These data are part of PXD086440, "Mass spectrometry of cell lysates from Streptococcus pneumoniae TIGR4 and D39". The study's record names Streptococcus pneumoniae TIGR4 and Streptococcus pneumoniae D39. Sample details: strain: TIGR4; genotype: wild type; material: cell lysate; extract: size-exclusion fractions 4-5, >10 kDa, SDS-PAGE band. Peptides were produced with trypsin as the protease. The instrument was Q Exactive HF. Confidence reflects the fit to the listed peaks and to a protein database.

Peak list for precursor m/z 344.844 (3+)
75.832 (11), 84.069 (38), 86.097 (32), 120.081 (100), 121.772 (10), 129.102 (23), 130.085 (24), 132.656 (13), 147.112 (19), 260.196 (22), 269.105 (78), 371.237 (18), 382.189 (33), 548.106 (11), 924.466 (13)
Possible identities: {"MHIFDELK": "99%"}
PTMs: none
Molecular formula: C47H73N11O13S
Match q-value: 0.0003
Precursor neutral mass: 1031.510 Da
Stretches of unproven order: M1-H2, F4-E6
Labelled peaks: 147.112 -> y1, 260.196 -> y2, 269.105 -> b2, 382.189 -> b3, 129.102 -> y1-H2O, 130.085 -> y1-NH3, 86.097 -> immonium L/I, 120.081 -> immonium F